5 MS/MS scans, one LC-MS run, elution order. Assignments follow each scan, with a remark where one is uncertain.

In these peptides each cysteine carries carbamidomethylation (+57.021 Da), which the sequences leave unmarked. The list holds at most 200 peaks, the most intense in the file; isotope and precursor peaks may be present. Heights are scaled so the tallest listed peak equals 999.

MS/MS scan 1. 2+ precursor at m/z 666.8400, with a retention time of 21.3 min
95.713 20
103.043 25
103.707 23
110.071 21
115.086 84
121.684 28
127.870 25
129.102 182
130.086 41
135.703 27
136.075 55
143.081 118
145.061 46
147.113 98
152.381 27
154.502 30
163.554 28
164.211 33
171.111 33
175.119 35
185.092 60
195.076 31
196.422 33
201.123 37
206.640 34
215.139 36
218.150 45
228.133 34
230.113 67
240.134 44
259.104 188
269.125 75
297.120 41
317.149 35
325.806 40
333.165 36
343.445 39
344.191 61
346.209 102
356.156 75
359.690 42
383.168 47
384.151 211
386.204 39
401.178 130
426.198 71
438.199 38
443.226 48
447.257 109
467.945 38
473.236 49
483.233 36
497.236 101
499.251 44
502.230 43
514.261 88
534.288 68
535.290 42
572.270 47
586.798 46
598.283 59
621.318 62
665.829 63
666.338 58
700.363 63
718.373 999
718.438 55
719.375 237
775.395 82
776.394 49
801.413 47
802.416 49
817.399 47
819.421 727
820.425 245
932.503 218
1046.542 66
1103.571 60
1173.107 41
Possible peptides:
  AASGNITPSSTGAAK (likely, 75%)
Neutral mass: 1331.665 Da
What each peak is:
718.373: y(8)
819.421: y(9)
820.425: y(9) M+1
719.375: y(8) M+1
932.503: y(10)
384.151: b(5)-NH3
259.104: internal-SGN
129.102: y(1)-H2O
401.178: b(5)
143.081: b(2)
447.257: y(5)
346.209: y(4)
497.236: b(6)-NH3
147.113: y(1)
514.261: b(6)
115.086: a(2)
269.125: b(4)-H2O
534.288: y(6)
230.113: b(3)
1046.542: y(11)
700.363: y(8)-H2O
621.318: y(7)
1103.571: y(12)
185.092: internal-PS
598.283: b(7)-NH3
802.416: y(9)-H2O M+1
801.413: y(9)-H2O
383.168: b(5)-H2O
586.798: y(13)-H2O^2+
145.061: internal-SG
218.150: y(2)
535.290: y(6) M+1
359.690: y(8)^2+
130.086: y(1)-NH3
386.204: internal-GNIT
201.123: y(2)-NH3
215.139: internal-IT
228.133: internal-NI

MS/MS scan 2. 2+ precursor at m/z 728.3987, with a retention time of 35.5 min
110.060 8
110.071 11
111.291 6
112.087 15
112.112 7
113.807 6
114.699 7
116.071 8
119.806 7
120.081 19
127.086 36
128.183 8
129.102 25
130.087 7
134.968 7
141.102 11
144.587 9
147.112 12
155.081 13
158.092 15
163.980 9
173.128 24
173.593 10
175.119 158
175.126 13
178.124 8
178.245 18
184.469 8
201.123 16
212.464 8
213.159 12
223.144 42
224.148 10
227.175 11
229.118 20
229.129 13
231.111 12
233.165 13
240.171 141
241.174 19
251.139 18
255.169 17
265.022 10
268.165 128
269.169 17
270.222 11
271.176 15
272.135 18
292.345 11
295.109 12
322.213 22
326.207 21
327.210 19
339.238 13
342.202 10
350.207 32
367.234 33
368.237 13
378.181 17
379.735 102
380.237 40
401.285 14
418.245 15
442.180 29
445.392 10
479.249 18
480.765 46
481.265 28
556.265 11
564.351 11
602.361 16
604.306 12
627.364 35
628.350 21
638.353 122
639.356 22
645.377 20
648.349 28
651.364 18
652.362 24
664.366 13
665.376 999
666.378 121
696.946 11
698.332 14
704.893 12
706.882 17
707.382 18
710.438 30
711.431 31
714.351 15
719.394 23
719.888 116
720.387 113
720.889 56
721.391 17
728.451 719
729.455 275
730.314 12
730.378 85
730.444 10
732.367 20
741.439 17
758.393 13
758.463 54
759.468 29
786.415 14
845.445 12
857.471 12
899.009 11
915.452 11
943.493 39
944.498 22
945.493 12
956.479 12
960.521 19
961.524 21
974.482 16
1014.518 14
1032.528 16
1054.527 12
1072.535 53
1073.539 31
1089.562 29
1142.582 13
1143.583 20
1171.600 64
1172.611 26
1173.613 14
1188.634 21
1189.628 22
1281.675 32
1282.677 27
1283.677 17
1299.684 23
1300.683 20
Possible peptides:
  [Delta:H(2)C(2)]-QLVESDINSLRR (very likely, 85%)
Explained intensity: 35%
Neutral mass: 1454.783 Da
What each peak is:
175.119: y(1)
240.171: a(2)
268.165: b(2)
719.888: prec-NH3^2+
720.387: prec-NH3^2+ M+1
379.735: y(6)^2+
1171.600: y(10)-NH3
720.889: prec-NH3^2+ M+2
758.463: y(6)
1072.535: y(9)-NH3
480.765: y(8)^2+
380.237: y(6)^2+ M+1
943.493: y(8)-NH3
127.086: a(1)
627.364: y(5)-H2O
367.234: b(3)
350.207: b(3)-NH3
1281.675: b(11)
1073.539: y(9)-NH3 M+1
759.468: y(6) M+1
1089.562: y(9)
481.265: y(8)^2+ M+1
1282.677: b(11) M+1
1172.611: y(10)-NH3 M+1
719.394: prec-H2O^2+
1189.628: y(10) M+1
944.498: y(8)-NH3 M+1
961.524: y(8) M+1
628.350: y(5)-NH3
1188.634: y(10)
645.377: y(5)
960.521: y(8)
241.174: a(2) M+1
251.139: b(2)-NH3
651.364: y(11)^2+
479.249: b(4)-NH3
721.391: prec-NH3^2+ M+3
741.439: y(6)-NH3
1283.677: b(11) M+2
269.169: b(2) M+1
112.087: immonium R-NH3
158.092: y(1)-NH3
698.332: b(6)
1173.613: y(10)-NH3 M+2
368.237: b(3) M+1
155.081: b(1)
339.238: a(3)
945.493: y(8)-NH3 M+2
342.202: internal-LVE

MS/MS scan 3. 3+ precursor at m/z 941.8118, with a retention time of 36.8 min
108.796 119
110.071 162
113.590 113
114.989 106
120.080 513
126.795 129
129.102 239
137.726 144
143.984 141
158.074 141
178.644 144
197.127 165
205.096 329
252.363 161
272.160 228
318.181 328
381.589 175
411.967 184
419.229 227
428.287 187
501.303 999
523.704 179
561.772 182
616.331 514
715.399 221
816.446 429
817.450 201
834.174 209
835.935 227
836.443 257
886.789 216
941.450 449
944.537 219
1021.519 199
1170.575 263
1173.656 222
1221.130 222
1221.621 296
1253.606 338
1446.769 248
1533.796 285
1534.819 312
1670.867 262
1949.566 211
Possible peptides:
  FGITDGLM[Oxidation]TTVHSTTATQKTVDGPSLK at M+1 (very likely, 90%)
Explained intensity: 55%
Neutral mass: 2822.414 Da (M+1 peak)
What each peak is:
501.303: y(5)
616.331: y(6)
120.080: immonium F
816.446: y(8)
205.096: b(2)
318.181: b(3)
1533.796: y(15)
1670.867: y(16)
836.443: y(16)^2+ M+1
1446.769: y(14)
129.102: y(1)-H2O
272.160: internal-GIT
419.229: b(4)
835.935: y(16)^2+
1173.656: y(11)
715.399: y(7)
944.537: y(9)
817.450: y(8) M+1
110.071: immonium H

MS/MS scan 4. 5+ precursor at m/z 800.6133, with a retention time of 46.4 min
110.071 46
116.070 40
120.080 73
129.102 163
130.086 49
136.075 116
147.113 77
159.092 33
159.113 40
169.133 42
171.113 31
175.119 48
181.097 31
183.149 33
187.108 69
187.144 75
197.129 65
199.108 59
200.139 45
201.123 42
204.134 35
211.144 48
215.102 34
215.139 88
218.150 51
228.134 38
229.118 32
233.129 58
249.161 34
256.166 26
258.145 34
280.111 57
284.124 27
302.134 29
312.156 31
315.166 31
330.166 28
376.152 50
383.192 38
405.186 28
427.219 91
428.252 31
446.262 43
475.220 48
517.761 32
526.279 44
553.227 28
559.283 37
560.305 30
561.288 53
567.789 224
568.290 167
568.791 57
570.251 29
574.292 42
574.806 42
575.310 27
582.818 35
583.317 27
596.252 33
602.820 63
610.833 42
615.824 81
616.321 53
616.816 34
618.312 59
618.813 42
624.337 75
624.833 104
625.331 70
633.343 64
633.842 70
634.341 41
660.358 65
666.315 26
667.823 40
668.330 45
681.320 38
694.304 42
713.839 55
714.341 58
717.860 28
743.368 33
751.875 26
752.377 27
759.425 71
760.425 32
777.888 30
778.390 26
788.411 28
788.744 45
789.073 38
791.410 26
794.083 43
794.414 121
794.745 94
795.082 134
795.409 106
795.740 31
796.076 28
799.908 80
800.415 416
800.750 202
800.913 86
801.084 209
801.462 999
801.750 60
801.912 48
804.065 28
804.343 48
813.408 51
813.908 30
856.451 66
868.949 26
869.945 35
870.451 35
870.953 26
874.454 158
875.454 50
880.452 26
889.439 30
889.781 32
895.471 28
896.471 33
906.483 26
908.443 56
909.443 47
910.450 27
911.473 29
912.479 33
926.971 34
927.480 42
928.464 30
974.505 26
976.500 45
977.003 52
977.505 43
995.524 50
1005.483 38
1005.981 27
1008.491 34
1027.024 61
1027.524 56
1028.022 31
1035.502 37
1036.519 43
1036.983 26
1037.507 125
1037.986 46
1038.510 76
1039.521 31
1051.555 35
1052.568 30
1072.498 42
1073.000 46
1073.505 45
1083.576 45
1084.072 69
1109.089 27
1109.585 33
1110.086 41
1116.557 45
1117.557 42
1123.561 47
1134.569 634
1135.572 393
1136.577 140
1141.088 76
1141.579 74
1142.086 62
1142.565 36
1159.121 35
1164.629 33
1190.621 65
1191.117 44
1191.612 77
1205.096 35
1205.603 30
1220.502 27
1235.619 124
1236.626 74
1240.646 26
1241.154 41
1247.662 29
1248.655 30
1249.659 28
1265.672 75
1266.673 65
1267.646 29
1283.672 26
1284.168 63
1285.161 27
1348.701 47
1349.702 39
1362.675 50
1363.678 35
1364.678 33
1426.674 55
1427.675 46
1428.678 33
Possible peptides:
  LTGM[Dioxidation]SMRVPTLDVSVVDLTVNLAKPAKYEEICAAM[Oxidation]K (long shot, 20%)
  LTGMSM[Dioxidation]RVPTLDVSVVDLTVNLAKPAKYEEICAAM[Oxidation]K (long shot, 20%)
These differ only in where the modification sits.
Neutral mass: 3998.030 Da
What each peak is (first sequence):
129.102: y(1)-H2O
136.075: immonium Y
427.219: internal-PTLD
215.139: b(2)
147.113: y(1)
1191.612: y(21)^2+ M+2
1141.088: y(20)^2+
187.144: a(2)
1084.072: y(19)^2+ M+1
1190.621: y(21)^2+
197.129: b(2)-H2O
1284.168: y(23)^2+ M+1
1027.024: y(18)^2+
618.312: y(16)^3+
714.341: y(12)^2+ M+1
1027.524: y(18)^2+ M+1
908.443: b(8)
1426.674: y(12)
713.839: y(12)^2+
977.003: y(17)^2+ M+1
813.408: y(14)^2+
1362.675: y(12)-CH4SO
130.086: y(1)-NH3
909.443: b(8) M+1
1427.675: y(12) M+1
1083.576: y(19)^2+
668.330: b(12)^2+ M+1
976.500: y(17)^2+
1191.117: y(21)^2+ M+1
794.083: y(21)^3+
977.505: y(17)^2+ M+2
927.480: y(25)^3+
1110.086: y(20)-CH4SO^2+ M+2
667.823: b(12)^2+
1005.483: b(9)
869.945: y(15)^2+
870.451: y(15)^2+ M+1
1363.678: y(12)-CH4SO M+1
926.971: y(16)^2+
1428.678: y(12) M+2
1364.678: y(12)-CH4SO M+2
596.252: y(5)
1109.585: y(20)-CH4SO^2+ M+1
312.156: internal-TLD-H2O
428.252: internal-LTVN
315.166: internal-TVN
1028.022: y(18)^2+ M+2
777.888: y(13)^2+
813.908: y(14)^2+ M+1
302.134: internal-DVS
405.186: b(7)^2+
330.166: internal-TLD
910.450: b(8) M+2
284.124: internal-DVS-H2O
752.377: b(14)-NH3^2+
1109.089: y(20)-CH4SO^2+
870.953: y(15)^2+ M+2
1283.672: y(23)^2+
751.875: b(14)-H2O^2+
778.390: y(13)^2+ M+1

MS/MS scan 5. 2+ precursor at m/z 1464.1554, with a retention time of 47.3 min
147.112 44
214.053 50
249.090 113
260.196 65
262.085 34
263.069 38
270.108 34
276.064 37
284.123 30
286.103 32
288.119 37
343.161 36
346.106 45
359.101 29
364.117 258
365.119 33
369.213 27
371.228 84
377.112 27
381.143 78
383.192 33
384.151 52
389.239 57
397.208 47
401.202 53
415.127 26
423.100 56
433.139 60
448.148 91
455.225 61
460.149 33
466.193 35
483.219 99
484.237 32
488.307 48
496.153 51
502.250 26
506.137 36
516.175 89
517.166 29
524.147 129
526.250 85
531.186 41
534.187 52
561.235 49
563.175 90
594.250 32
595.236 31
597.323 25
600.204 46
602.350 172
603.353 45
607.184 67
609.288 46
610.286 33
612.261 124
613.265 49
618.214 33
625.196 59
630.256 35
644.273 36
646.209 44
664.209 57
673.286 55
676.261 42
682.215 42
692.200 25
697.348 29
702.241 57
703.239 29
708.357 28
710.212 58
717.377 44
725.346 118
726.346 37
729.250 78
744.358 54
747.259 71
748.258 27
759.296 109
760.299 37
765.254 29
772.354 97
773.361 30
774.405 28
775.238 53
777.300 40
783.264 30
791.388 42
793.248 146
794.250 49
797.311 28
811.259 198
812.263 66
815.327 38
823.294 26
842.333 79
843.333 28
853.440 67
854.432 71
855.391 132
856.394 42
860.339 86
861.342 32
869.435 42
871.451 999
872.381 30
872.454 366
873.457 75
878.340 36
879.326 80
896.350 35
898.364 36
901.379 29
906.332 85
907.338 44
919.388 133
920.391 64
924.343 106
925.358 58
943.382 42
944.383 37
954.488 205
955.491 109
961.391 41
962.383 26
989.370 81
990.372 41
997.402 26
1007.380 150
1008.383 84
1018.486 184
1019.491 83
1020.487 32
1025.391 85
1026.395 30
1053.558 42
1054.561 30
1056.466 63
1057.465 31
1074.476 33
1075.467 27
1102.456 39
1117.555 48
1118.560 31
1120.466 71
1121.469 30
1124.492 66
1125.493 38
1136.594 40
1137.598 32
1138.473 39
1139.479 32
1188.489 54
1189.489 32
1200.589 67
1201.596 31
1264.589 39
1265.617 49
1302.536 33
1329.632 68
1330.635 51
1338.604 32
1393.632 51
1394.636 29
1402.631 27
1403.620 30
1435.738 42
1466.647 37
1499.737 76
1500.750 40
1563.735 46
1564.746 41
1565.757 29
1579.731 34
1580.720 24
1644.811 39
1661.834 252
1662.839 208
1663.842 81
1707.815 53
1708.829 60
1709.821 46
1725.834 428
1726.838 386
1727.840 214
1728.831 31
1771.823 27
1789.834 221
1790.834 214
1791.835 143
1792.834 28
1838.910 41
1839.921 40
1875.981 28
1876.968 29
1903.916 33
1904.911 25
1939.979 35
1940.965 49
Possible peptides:
  TM[Oxidation]DCTGEITLPEGIEM[Dioxidation]VMPGDNVEIK (toss-up, 50%)
  TM[Oxidation]DCTGEITLPEGIEMVM[Dioxidation]PGDNVEIK (long shot, 35%)
These differ only in where the modification sits.
Neutral mass: 2926.296 Da
What each peak is (first sequence):
871.451: y(8)
872.454: y(8) M+1
364.117: b(3)
1789.834: y(16)
1790.834: y(16) M+1
811.259: b(7)
602.350: y(5)
1007.380: b(9)-H2O
793.248: b(7)-H2O
1791.835: y(16) M+2
524.147: b(4)
612.261: internal-PGDNVE
249.090: b(2)
924.343: b(8)
483.219: internal-PGDNV
448.148: internal-CTGE
860.339: b(8)-CH4SO
526.250: internal-PEGIE
1025.391: b(9)
906.332: b(8)-H2O
1008.383: b(9)-H2O M+1
371.228: y(3)-H2O
873.457: y(8) M+2
1120.466: b(10)-H2O
854.432: y(8)-NH3
747.259: b(7)-CH4SO
853.440: y(8)-H2O
607.184: b(5)-H2O
812.263: b(7) M+1
260.196: y(2)
625.196: b(5)
389.239: y(3)
664.209: b(6)-H2O
423.100: internal-M[Oxidation]DC
401.202: internal-TGEI
384.151: internal-PGDN
496.153: a(4)
1393.632: y(12)
613.265: internal-PGDNVE M+1
794.250: b(7)-H2O M+1
488.307: y(4)
397.208: internal-LPEG
1563.735: y(14)
603.353: y(5) M+1
346.106: b(3)-H2O
147.112: y(1)
907.338: b(8)-H2O M+1
717.377: y(6)
682.215: b(6)
1564.746: y(14) M+1
961.391: b(9)-CH4SO
1138.473: b(10)
1264.589: y(11)
263.069: internal-M[Oxidation]D
288.119: internal-TGE
276.064: internal-DC
343.161: internal-NVE
506.137: b(4)-H2O
896.350: a(8)
270.108: internal-PGD
262.085: internal-CT
618.214: b(6)-CH4SO
365.119: b(3) M+1
1074.476: b(10)-CH4SO
460.149: b(4)-CH4SO
1139.479: b(10) M+1
861.342: b(8)-CH4SO M+1
1121.469: b(10)-H2O M+1
1026.395: b(9) M+1
783.264: a(7)
284.123: internal-PEG
1565.757: y(14) M+2
359.101: internal-DCT-H2O
1394.636: y(12) M+1
1792.834: y(16) M+3
774.405: y(7)
748.258: b(7)-CH4SO M+1
1771.823: y(16)-H2O
377.112: internal-DCT
997.402: a(9)

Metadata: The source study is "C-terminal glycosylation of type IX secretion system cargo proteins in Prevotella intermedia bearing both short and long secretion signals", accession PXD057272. Origin (species): Prevotella intermedia ATCC 25611 = DSM 20706. The proteins were cleaved with trypsin. The instrument in this experiment was Orbitrap Fusion Lumos.